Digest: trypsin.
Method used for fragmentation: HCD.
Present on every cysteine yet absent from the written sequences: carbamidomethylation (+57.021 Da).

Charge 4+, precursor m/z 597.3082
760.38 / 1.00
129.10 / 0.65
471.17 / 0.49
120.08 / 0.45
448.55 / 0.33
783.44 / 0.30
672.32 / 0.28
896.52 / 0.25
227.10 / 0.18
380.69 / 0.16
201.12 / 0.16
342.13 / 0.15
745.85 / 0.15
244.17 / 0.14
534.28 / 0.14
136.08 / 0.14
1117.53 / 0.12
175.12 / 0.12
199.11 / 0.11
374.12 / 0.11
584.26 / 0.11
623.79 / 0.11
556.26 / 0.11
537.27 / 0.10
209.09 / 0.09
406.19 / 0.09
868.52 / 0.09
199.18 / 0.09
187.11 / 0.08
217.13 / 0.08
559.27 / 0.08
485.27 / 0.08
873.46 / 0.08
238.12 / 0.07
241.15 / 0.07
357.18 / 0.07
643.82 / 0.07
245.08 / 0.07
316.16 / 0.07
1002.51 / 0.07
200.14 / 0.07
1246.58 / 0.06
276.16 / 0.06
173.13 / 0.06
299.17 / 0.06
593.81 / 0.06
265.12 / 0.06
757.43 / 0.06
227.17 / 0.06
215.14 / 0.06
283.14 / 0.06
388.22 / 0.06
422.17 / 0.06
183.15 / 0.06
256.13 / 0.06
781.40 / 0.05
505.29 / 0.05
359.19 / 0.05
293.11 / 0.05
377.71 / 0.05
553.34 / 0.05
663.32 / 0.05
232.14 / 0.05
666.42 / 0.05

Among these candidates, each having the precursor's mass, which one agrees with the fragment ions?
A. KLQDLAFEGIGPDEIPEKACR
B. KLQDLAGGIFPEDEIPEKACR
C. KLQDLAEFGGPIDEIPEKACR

The answer is B. How many b and y ions does each candidate match? 11 for A, 18 for B and 11 for C.

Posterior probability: 99%
Peaks accounted for: 120.08 -> imm. F, 175.12 -> y1, 199.11 -> PE-CO internal, 200.14 -> KA internal, 209.09 -> PE-H2O internal, 227.10 -> PE internal, 245.08 -> ED internal, 299.17 -> LAGG internal, 342.13 -> PED internal, 357.18 -> LQD internal, 374.12 -> EDE internal, 380.69 -> y6^2, 406.19 -> y3, 448.55 -> y11^3, 471.17 -> PEDE internal, 485.27 -> b4, 534.28 -> y4, 559.27 -> y9^2, 584.26 -> PEDEI internal, 623.79 -> y10^2, 663.32 -> y5, 672.32 -> y11^2, 745.85 -> y12^2, 760.38 -> y6, 783.44 -> b8, 868.52 -> a9, 873.46 -> y7, 896.52 -> b9, 1002.51 -> y8, 1117.53 -> y9, 1246.58 -> y10